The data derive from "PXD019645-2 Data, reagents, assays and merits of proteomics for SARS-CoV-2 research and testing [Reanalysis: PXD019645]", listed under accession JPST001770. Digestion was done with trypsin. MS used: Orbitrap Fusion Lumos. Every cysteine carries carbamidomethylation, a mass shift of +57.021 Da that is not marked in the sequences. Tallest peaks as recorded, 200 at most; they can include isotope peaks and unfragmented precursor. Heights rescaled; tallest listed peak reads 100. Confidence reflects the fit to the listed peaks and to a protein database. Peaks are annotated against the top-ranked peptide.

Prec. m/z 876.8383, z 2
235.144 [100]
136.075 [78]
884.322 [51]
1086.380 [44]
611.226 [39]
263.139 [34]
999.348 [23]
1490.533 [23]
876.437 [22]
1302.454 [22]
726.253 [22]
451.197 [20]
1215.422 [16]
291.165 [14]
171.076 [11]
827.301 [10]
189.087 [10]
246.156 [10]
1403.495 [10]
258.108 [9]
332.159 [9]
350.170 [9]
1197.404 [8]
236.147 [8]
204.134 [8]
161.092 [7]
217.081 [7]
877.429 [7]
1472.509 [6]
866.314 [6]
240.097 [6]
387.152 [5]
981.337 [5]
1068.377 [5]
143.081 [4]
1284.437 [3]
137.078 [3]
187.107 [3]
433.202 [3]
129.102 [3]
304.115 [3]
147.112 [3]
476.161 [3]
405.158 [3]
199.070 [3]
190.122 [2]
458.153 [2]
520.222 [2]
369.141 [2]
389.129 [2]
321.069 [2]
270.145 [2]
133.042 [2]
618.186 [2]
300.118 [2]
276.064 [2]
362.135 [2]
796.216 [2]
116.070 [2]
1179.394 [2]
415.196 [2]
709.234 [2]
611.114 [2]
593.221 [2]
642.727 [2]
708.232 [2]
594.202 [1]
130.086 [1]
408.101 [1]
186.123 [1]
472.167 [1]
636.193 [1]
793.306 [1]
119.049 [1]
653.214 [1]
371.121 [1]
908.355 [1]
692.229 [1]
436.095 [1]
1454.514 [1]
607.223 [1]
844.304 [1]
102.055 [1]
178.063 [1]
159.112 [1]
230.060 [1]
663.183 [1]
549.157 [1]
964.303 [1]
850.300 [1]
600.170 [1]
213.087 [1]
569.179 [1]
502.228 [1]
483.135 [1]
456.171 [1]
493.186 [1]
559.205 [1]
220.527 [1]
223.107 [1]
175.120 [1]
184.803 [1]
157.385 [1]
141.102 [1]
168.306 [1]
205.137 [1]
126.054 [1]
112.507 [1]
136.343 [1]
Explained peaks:
imm. E 102.055
y1-H2O 129.102
y1-NH3 130.086
imm. C(cam) 133.042
imm. Y 136.075
imm. Y isotope 137.078
y1 147.112
internal ST-CO 161.092
internal ST-H2O 171.076
y2-H2O 186.123
y2-NH3 187.107
internal ST 189.087
internal SE-H2O 199.070
y2 204.134
y2 isotope 205.137
internal SE 217.081
a2 235.144
a2 isotope 236.147
b2 263.139
internal DC 276.064
y3 291.165
internal SES 304.115
internal CC 321.069
b3-H2O 332.159
b3 350.170
internal ESDG 389.129
internal STSE 405.158
internal CCS 408.101
internal DCC 436.095
y4 451.197
y5-H2O 593.221
y5-NH3 594.202
y5 611.226
y12-H2O++ 642.727
y6 726.253
y7 827.301
y8-H2O 866.314
y8 884.322
b9-H2O 908.355
y9-H2O 981.337
y9 999.348
y10-H2O 1068.377
y10 1086.380
y11-H2O 1197.404
y11 1215.422
y12-H2O 1284.437
y13 1403.495
y14 1490.533
Best match: YVSTSESDGTDCCSGK 0.99
Mods: only the fixed ones | Calculated monoisotopic mass: 1751.6614 Da | Precursor error: +0.3 ppm | Explained intensity: 79% | Backbone bonds with an ion: 13 of 15 | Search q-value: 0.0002 | Measured neutral mass: 1751.662 Da